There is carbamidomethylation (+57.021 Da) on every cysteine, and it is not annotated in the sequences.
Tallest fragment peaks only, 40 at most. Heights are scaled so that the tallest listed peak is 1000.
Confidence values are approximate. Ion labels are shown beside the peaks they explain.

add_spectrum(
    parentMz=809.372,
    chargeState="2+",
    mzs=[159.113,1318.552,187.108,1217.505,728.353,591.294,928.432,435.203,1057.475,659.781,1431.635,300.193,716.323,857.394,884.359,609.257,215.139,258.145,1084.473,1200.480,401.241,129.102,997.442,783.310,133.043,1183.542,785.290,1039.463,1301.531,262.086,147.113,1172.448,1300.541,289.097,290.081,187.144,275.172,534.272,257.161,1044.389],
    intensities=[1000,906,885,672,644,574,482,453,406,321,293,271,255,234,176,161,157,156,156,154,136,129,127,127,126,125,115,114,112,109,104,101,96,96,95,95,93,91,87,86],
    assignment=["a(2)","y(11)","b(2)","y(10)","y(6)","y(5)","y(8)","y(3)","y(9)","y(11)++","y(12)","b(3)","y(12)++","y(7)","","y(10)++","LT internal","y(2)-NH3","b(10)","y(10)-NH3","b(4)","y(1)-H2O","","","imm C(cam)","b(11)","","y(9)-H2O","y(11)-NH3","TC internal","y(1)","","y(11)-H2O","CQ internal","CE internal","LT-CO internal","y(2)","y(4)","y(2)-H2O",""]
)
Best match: SVLTCEAEHGVCQK
Estimated confidence: 99%
Modified residues: only the fixed ones
Calculated mass: 1616.7287 Da
Explained intensity: 93%
Bonds covered: 12 of 13
Measured neutral mass: 1616.729 Da

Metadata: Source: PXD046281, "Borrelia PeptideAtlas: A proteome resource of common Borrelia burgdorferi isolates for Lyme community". Taxonomy: Borreliella burgdorferi. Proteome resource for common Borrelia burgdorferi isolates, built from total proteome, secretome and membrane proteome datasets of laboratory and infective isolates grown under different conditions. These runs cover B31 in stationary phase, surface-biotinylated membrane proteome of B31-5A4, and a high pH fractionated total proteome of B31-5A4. Recorded for this sample: run type: fraction series; strain: B31-5A4; extract: total proteome, high pH reversed-phase fractionation; fraction: fraction 11.